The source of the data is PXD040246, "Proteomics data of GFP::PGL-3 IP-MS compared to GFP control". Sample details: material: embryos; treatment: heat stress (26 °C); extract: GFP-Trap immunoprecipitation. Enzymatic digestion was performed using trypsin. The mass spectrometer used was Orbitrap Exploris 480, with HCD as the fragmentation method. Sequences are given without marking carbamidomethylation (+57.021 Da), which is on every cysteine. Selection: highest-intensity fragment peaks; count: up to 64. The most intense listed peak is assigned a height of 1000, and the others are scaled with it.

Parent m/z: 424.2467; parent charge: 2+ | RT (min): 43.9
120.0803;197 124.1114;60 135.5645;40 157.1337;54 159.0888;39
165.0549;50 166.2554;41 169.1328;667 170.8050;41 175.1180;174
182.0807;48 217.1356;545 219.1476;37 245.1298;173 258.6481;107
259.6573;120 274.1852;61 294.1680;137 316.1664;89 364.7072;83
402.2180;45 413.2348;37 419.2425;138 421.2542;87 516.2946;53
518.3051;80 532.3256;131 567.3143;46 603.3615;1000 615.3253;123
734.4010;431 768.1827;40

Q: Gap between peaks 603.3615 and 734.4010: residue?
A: The separation is 131.0395, consistent with methionine (M) at residue mass 131.0405.

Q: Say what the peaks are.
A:
m/z 175.1180: y1
m/z 419.2425: y3
m/z 532.3256: y4
m/z 603.3615: y5
m/z 734.4010: y6
m/z 245.1298: b2
m/z 316.1664: b3
m/z 402.2180: y3-NH3
m/z 217.1356: a2

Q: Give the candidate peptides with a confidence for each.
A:
#1 LMALMIR (99%)

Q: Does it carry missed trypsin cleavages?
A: No missed cleavages.